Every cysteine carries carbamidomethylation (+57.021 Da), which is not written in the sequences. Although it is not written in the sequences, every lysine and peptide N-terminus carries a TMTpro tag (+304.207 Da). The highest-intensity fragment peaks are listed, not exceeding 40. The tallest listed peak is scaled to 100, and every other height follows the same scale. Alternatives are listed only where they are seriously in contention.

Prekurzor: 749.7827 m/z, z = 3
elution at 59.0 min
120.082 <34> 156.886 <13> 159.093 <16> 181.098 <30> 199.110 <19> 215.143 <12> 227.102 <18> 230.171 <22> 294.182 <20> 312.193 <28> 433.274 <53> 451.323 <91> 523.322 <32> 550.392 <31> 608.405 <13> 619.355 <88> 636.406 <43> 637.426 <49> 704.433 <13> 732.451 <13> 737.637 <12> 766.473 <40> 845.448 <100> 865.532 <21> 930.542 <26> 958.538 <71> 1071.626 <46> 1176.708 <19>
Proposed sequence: QWPELIPTLVESVK, confident
Elemental formula: C93[13C]14H173N19[15N]4O28 | Precursor error: +4.1 ppm | Intensity explained: 83% | Bond coverage: 10 of 13 | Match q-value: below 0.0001 | Source protein: Importin-11 (Ipo11, Q8K2V6) | Position in protein: 124-137 | Order not fixed by the main ion series: P3-E4, P7-L9
Marked peaks:
159.093  imm W
181.098  PT-H2O internal
199.110  PT internal
227.102  PE internal
294.182  IPT-H2O internal
312.193  IPT internal
433.274  b1+
451.323  y1+
550.392  y2+
619.355  b2+
636.406  y9-H2O++
637.426  y3+
766.473  y4+
845.448  b4+
865.532  y5+
930.542  a5+
958.538  b5+
1071.626  b6+
1176.708  y8+

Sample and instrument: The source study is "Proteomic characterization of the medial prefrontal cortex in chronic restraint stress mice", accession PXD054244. The sample analysed here came from Mus musculus. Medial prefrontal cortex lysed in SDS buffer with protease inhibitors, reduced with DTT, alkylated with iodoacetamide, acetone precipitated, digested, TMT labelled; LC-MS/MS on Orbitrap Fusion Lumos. For digestion, trypsin was used. Mass spectrometer: Orbitrap Fusion Lumos.